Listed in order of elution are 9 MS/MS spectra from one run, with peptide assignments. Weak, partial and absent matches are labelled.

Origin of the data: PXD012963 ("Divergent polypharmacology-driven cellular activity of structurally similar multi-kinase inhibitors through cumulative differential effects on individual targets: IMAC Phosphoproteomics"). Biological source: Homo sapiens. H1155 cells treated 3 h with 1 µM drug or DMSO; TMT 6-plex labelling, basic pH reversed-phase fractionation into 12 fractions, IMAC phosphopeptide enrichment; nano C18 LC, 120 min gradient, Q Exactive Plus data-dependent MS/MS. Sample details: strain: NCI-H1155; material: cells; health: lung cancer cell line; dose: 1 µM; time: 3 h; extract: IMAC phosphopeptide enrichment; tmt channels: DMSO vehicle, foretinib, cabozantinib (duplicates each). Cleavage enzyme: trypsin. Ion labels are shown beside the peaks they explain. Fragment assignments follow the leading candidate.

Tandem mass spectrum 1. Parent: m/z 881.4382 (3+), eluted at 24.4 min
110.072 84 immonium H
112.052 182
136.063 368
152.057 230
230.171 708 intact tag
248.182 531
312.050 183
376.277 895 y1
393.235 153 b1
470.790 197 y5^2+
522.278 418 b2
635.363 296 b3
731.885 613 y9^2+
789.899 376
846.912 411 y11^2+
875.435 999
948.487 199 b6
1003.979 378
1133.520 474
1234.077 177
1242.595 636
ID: [+229.1629]-YELPTDDDTYEEHRRDK[+229.1629] as its M+2 isotope
Probability correct: 0.90
Runners-up: nothing close
Observed mass: 2641.293 Da (M+2 peak); Order taken from the database: P4-D6, T9-E12, H13-D16

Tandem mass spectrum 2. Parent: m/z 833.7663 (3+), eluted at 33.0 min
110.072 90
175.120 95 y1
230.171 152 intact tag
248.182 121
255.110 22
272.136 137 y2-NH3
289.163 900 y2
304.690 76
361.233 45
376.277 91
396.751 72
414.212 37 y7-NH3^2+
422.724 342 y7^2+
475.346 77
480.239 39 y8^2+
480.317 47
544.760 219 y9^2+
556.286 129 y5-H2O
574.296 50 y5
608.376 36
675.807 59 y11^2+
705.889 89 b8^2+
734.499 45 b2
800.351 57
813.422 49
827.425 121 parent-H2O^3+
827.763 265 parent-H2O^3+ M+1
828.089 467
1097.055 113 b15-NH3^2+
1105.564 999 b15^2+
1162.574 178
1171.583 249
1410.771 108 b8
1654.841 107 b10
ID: [+229.1629]-FK[+229.1629]VGEEFDEDNRGLDNR as its M+1 isotope
Probability correct: 0.99
Runners-up: nothing close
Observed mass: 2498.277 Da (M+1 peak); Order taken from the database: F1-K2, V3-E6, F7-D8, N11-R12, G13-D15

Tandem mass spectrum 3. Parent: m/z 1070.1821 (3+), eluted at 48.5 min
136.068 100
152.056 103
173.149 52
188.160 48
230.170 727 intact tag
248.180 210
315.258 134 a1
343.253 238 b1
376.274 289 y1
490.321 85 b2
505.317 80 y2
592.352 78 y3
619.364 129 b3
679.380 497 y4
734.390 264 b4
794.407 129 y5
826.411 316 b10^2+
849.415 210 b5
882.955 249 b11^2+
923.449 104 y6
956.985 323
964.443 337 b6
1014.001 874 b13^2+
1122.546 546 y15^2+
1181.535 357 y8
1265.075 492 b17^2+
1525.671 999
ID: [+229.1629]-LFEDDDSNEK[+229.1629]LFDEEEDSSEK[+229.1629] as its M+1 isotope
Probability correct: 0.99
Runners-up: nothing close
Observed mass: 3207.524 Da (M+1 peak); Order taken from the database: S7-K10, F12-D13

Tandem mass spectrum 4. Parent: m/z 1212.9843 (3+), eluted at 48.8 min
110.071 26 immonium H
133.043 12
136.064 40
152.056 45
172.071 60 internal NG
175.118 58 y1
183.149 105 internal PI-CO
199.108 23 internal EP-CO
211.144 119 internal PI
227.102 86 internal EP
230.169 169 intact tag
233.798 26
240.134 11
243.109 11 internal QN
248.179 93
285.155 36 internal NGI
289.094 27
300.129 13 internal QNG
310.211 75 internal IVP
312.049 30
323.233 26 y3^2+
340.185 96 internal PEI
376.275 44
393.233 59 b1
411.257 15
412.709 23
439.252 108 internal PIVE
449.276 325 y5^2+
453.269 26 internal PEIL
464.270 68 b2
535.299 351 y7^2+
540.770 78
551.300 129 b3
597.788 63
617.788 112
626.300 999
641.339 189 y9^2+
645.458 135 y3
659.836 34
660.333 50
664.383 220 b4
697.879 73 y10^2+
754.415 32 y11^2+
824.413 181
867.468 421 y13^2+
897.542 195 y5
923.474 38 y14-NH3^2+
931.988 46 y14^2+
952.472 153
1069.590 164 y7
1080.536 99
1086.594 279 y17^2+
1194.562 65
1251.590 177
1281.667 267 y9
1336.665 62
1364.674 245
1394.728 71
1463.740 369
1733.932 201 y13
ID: [+229.1629]-YASIC[+58.0055]QQNGIVPIVEPEILPDGDHDLK[+229.1629]R as its M+1 isotope
Probability correct: 0.55
Runners-up: [+229.1629]-YASIC[+58.0055]QQN[+0.9840]GIVPIVEPEILPDGDHDLK[+229.1629]R (prob. 0.30); none of these (prob. 0.15)
Observed mass: 3635.931 Da (M+1 peak)

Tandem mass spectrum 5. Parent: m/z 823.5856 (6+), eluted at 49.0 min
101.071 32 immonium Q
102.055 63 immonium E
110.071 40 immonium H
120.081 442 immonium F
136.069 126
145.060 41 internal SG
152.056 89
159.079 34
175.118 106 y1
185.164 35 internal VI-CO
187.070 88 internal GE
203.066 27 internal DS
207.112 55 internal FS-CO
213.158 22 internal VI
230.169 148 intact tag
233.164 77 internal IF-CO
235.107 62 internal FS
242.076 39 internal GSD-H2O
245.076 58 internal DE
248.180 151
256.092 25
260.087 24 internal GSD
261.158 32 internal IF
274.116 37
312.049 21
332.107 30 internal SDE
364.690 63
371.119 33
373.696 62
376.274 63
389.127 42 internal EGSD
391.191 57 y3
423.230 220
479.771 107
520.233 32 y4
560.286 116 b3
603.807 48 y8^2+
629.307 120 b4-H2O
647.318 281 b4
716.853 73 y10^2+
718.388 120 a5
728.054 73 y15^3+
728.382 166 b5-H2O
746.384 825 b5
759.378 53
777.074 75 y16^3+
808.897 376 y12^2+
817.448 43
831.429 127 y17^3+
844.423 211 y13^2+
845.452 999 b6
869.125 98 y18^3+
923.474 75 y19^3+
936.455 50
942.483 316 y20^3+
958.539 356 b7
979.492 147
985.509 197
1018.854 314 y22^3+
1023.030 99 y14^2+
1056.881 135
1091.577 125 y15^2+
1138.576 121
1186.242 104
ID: [+229.1629]-NTDSVVIFSGEGSDELTQGYIYFHK[+229.1629]APSPEK[+229.1629]AEEESER as its M+3 isotope
Probability correct: 0.95
Runners-up: [+229.1629]-NTDSVVIFSGEGSDELTQ[+0.9840]GYIYFHK[+229.1629]APSPEK[+229.1629]AEEESER as its M+2 isotope (prob. 0.05)
Observed mass: 4935.470 Da (M+3 peak); Order taken from the database: N1-D3, F8-L16, T17-Q18, P27-S28, P29-E30, K31-E34, S36-E37

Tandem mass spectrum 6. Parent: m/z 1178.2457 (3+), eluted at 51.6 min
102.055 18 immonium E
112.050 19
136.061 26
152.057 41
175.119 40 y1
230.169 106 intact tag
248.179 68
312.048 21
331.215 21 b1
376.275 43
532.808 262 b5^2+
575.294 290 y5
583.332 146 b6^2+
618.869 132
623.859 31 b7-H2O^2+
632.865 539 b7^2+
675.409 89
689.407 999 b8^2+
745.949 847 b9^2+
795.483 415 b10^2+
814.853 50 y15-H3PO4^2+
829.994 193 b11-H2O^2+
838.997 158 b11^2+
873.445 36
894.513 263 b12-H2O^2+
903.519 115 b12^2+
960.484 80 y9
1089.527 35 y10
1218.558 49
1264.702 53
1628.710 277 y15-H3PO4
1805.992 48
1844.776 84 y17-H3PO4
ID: [+229.1629]-TFNK[+229.1629]DTVIIVSEPS[+79.9663]EDEESQGLPTMAR as its M+1 isotope
Probability correct: 0.98
Runners-up: nothing close
Observed mass: 3531.715 Da (M+1 peak); Order taken from the database: F2-D5, P13-E17, S19-L22, P23-A26

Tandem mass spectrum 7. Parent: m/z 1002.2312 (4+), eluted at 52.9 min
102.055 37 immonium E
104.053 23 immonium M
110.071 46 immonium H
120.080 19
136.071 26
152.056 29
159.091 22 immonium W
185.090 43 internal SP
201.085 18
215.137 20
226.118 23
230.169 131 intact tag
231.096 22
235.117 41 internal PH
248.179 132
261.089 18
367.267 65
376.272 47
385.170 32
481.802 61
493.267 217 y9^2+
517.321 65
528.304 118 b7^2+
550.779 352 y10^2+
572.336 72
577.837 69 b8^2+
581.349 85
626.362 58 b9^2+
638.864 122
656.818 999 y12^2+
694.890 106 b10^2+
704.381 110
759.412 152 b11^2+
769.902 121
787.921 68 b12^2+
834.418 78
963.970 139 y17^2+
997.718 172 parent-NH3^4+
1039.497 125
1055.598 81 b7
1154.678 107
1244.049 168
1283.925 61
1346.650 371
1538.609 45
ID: [+229.1629]-ALDRLQEVPHEGPMC[+58.0055]DLLWSDPDDRGGWGISPR as its M+1 isotope
Probability correct: 0.90
Runners-up: nothing close
Observed mass: 4004.896 Da (M+1 peak)

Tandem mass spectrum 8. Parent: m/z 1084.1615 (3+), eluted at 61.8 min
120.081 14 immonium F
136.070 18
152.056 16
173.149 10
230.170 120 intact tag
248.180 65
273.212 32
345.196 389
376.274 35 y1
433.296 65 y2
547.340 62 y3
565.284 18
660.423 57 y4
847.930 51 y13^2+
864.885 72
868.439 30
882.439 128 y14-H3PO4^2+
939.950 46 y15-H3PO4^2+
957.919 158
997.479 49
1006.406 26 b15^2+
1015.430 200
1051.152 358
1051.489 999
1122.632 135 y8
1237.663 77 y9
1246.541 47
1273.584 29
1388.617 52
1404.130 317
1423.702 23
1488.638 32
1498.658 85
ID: [+229.1629]-NGYGFVEFEDS[+79.9663]RDADDAVYELNGK[+229.1629] as its M+2 isotope
Probability correct: 0.70
Runners-up: [+229.1629]-N[+0.9840]GY[+79.9663]GFVEFEDSRDADDAVYELNGK[+229.1629] as its M+1 isotope (prob. 0.20); none of these (prob. 0.10)
Observed mass: 3249.463 Da (M+2 peak)

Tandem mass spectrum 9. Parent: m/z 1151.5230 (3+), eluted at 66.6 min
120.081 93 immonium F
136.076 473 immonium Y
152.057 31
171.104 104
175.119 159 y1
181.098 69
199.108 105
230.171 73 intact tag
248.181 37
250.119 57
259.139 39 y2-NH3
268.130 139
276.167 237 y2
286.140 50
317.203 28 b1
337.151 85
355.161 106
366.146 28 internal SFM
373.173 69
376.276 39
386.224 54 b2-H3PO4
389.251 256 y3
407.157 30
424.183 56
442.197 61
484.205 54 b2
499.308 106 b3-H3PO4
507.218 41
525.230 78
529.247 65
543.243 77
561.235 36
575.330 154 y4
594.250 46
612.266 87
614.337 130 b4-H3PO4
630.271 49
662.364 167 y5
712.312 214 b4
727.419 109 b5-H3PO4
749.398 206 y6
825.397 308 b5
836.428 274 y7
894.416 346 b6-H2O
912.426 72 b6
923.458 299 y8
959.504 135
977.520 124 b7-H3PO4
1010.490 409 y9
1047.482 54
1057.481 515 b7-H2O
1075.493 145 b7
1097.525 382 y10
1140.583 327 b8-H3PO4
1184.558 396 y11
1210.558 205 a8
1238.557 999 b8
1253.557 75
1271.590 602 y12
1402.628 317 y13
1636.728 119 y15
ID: [+229.1629]-SS[+79.9663]LDLSYYP[+15.9949]TSSSTSFMSSSSSSSSWLTR as its M+2 isotope
Probability correct: 0.50
Runners-up: [+229.1629]-SS[+79.9663]LDLSYYPTSSSTSFM[+15.9949]SSSSSSSSWLTR as its M+2 isotope (prob. 0.45)
Observed mass: 3451.547 Da (M+2 peak)